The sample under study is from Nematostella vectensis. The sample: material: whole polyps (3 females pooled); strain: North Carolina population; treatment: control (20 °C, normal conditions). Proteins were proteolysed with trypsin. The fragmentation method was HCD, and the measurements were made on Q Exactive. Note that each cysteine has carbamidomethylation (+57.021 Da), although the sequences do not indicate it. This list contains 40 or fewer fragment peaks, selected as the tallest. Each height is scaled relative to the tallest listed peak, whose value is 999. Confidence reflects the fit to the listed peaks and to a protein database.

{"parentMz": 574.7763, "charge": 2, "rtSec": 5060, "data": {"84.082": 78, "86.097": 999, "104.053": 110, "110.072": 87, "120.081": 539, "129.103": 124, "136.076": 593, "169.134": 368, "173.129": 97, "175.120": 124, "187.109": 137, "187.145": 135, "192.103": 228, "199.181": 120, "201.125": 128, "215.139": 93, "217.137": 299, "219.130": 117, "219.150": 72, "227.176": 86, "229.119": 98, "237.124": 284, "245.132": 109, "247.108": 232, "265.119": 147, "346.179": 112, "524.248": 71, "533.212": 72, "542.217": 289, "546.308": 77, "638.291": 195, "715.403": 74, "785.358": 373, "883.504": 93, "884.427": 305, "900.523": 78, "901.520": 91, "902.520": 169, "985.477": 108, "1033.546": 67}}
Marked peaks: y(1) +R = 175.120; y(4) +SFD = 524.248; y(5) +N = 638.291; y(6) +F = 785.358; y(7) +V = 884.427; y(8) +T = 985.477; b(2) +YT = 265.119; b(2)-H2O = 247.108; b(3)-H2O = 346.179; a(2) = 237.124; int TV-CO = 173.129; int TV = 201.125; immonium F = 120.081; immonium Y = 136.076
ID: YTVFNSFDR (confident)
Modified residues: none
Monoisotopic mass: 1147.5298 Da
Precursor error: +7.2 ppm
Intensity explained: 44%
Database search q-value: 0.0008
Precursor neutral mass: 1147.538 Da